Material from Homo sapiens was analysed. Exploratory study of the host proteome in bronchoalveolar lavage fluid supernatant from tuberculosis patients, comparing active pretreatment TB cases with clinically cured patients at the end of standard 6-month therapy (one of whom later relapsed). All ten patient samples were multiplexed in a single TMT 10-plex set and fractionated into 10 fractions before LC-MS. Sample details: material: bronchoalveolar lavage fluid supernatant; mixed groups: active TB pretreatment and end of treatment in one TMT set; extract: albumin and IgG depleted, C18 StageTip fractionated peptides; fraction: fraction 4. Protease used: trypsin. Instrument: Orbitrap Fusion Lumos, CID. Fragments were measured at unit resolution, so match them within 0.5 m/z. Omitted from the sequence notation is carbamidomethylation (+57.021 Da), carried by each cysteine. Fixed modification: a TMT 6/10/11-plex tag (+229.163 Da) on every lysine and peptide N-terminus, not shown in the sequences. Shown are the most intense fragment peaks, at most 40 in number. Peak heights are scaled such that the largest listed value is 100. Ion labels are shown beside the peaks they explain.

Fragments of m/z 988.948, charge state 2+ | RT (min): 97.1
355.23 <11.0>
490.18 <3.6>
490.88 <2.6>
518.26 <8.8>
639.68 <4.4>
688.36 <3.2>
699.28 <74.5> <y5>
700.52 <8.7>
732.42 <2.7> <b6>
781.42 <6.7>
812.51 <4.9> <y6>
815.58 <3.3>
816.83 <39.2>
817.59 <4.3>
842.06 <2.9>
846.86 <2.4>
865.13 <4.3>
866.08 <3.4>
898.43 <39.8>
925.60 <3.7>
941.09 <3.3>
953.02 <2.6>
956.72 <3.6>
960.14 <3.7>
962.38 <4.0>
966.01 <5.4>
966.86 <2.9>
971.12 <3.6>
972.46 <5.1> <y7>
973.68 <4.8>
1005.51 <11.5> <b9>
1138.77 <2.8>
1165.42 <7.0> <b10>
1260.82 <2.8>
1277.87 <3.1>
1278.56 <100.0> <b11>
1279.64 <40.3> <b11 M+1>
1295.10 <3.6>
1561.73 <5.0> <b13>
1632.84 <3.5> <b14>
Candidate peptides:
- SGAGTEDSACIPWAYY [90%]
PTMs: only the fixed ones
Chemical formula: C85[13C]4H126N19[15N]O29S
Calculated monoisotopic mass: 1975.8825 Da
Bonds covered: 6 of 15
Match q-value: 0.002
Organism: Homo sapiens
Neutral mass: 1975.881 Da
Peptide ends: one end was not made by the enzyme
Residues whose order the peaks leave open: S1-E6, D7-A9, P12-W13